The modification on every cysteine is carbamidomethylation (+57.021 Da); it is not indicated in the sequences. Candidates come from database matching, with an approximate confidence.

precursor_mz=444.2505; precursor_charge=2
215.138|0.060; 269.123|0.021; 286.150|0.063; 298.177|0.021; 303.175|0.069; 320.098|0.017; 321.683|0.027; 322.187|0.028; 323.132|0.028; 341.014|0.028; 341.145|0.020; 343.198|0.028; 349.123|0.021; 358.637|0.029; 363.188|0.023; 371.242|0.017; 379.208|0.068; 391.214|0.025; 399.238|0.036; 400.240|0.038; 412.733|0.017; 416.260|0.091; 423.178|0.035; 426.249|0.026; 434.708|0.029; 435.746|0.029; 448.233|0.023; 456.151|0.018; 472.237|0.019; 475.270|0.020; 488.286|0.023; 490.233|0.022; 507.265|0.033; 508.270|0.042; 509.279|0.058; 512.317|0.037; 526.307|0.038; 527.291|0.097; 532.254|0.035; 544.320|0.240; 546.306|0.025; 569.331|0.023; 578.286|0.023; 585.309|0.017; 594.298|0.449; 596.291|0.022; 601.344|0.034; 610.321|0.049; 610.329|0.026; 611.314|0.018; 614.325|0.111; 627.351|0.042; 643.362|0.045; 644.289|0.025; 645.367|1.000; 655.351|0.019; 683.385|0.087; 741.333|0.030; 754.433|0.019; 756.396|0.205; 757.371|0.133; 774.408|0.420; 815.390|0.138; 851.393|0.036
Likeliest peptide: LETQLQR (99%)
Modified residues: none
Chemical formula: C37H66N12O13
Monoisotopic mass: 886.4872 Da
Matched intensity: 55%
Bond coverage: 5 of 6
Taxon: Caulobacter vibrioides
Peak identities:
mz,ion
215.14,a2
286.15,y2-NH3
303.18,y2
343.20,int(TQL)
399.24,y3-NH3
416.26,y3
472.24,b4
526.31,y4-H2O
527.29,y4-NH3
544.32,y4
627.35,y5-H2O
645.37,y5
756.40,y6-H2O
757.37,y6-NH3
774.41,y6

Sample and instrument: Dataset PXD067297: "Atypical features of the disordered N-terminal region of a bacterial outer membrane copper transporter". The analysed material came from Caulobacter vibrioides NA1000. Sample conditions: strain: NA1000; medium: PYE. Proteins were proteolysed with trypsin. Source instrument: timsTOF Pro.